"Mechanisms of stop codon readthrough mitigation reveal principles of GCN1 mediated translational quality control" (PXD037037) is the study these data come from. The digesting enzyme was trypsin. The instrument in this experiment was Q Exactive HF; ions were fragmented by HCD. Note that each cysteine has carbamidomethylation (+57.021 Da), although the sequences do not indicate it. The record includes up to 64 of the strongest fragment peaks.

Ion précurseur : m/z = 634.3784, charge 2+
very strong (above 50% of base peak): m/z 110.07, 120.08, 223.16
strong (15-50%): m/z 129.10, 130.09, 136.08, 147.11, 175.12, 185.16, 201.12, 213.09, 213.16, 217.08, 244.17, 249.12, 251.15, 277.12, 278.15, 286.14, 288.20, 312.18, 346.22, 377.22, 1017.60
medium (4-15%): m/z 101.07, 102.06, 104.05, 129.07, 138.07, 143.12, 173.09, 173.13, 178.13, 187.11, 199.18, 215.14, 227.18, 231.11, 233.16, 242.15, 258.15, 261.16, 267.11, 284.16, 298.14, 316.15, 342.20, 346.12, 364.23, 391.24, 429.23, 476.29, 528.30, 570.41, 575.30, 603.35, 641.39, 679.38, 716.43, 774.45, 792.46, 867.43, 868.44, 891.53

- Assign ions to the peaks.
  * 104.05 = imm M
* 110.07 = imm H
* 129.10 = y1-H2O
* 130.09 = y1-NH3
* 147.11 = y1
* 223.16 = a2
* 251.15 = b2
* 278.15 = y2
* 298.14 = internal-LDS-H2O
* 316.15 = internal-LDS
* 342.20 = internal-LLD
* 346.22 = b3-H2O
* 364.23 = b3
* 377.22 = y3
* 429.23 = internal-LLDS
* 476.29 = y4
* 679.38 = b6
* 774.45 = b7-H2O
* 792.46 = b7
* 891.53 = b8
* 1017.60 = y9

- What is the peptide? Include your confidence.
  HILLDSLVVMK
Estimated probability: 99%

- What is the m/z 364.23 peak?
  The peak at m/z 364.23 belongs to b3, i.e. the first 3 residues (HIL), charge 1+.

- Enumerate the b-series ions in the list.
  b2, b3, b6, b7 and b8.

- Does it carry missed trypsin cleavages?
  No site was missed.

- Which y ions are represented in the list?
  y1, y2, y3, y4 and y9.